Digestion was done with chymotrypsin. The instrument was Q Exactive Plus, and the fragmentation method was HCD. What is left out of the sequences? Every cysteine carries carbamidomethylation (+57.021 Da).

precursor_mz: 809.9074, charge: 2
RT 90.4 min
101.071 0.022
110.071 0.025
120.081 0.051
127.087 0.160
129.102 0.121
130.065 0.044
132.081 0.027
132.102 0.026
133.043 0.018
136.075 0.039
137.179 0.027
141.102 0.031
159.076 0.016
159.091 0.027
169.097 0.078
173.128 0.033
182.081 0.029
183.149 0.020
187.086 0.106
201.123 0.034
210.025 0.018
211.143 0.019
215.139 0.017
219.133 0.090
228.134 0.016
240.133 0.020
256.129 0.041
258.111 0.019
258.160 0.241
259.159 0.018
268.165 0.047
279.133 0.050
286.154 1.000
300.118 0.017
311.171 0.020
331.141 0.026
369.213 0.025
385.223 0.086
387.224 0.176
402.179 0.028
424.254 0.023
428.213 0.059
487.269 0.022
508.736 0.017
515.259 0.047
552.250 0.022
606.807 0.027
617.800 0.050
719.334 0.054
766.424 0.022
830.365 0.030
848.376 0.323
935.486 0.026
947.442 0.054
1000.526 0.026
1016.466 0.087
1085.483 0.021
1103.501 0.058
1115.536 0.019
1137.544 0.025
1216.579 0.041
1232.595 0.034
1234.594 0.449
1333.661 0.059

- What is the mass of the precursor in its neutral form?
  That works out to 1617.800 Da: (m/z − 1.00728) × 2.

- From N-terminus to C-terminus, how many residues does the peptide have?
  A total of 15 residues.

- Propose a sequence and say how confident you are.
  1. VWVPSDKSGFEPASL (confident)

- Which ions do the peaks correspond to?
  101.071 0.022 [none]
110.071 0.025 [none]
120.081 0.051 [immonium F]
127.087 0.160 [none]
129.102 0.121 [none]
130.065 0.044 [none]
132.081 0.027 [none]
132.102 0.026 [y1]
133.043 0.018 [none]
136.075 0.039 [none]
137.179 0.027 [none]
141.102 0.031 [int. PA-CO]
159.076 0.016 [int. AS]
159.091 0.027 [immonium W]
169.097 0.078 [int. PA]
173.128 0.033 [none]
182.081 0.029 [none]
183.149 0.020 [none]
187.086 0.106 [none]
201.123 0.034 [y2-H2O]
210.025 0.018 [none]
211.143 0.019 [none]
215.139 0.017 [none]
219.133 0.090 [y2]
228.134 0.016 [none]
240.133 0.020 [none]
256.129 0.041 [int. PAS]
258.111 0.019 [none]
258.160 0.241 [a2]
259.159 0.018 [none]
268.165 0.047 [none]
279.133 0.050 [none]
286.154 1.000 [b2]
300.118 0.017 [int. PSD]
311.171 0.020 [none]
331.141 0.026 [none]
369.213 0.025 [y4-H2O]
385.223 0.086 [b3]
387.224 0.176 [y4]
402.179 0.028 [none]
424.254 0.023 [none]
428.213 0.059 [int. PSDK]
487.269 0.022 [none]
508.736 0.017 [none]
515.259 0.047 [none]
552.250 0.022 [none]
606.807 0.027 [none]
617.800 0.050 [y12^2+]
719.334 0.054 [none]
766.424 0.022 [none]
830.365 0.030 [none]
848.376 0.323 [none]
935.486 0.026 [y9]
947.442 0.054 [none]
1000.526 0.026 [none]
1016.466 0.087 [none]
1085.483 0.021 [none]
1103.501 0.058 [none]
1115.536 0.019 [none]
1137.544 0.025 [y11]
1216.579 0.041 [y12-H2O]
1232.595 0.034 [b11]
1234.594 0.449 [y12]
1333.661 0.059 [y13]

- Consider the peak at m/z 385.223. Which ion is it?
  m/z 385.223 corresponds to b3, i.e. the first 3 residues (VWV), charge 1+.